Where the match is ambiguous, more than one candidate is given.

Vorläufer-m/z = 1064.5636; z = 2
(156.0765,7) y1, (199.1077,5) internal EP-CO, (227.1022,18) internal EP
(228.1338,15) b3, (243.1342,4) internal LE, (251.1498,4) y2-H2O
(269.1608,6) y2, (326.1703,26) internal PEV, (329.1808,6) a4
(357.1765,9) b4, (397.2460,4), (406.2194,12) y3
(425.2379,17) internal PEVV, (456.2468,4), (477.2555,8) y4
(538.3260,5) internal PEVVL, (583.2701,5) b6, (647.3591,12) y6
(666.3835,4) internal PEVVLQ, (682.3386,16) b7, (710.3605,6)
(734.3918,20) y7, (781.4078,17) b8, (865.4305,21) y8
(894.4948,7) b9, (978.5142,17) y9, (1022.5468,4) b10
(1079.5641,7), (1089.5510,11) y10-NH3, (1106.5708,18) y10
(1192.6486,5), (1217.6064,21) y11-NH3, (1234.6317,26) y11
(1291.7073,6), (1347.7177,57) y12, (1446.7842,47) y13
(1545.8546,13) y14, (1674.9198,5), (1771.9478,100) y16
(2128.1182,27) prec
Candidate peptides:
* GGLEPEVVLQQLMSGLAHLH - 99%
Modified residues: none | Molecular formula: C94H154N26O28S | Bond coverage: 15 of 19 | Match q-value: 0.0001 | Protein match: Serine/threonine-protein kinase/endoribonuclease IRE2 (ERN2, Q76MJ5) | Location: 610-629 | Species: Homo sapiens | Cleavage: one end was not made by the enzyme | Stretches of unproven order: G1-L3, P5-E6, G15-L16

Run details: Species: Homo sapiens. Sample details: strain: LS174T; material: colon epithelial cell line. Proteolysis was carried out with trypsin. The instrument used was Q Exactive. The peak lists were processed by MaxQuant, which moves fragments of known charge to their 1+ m/z.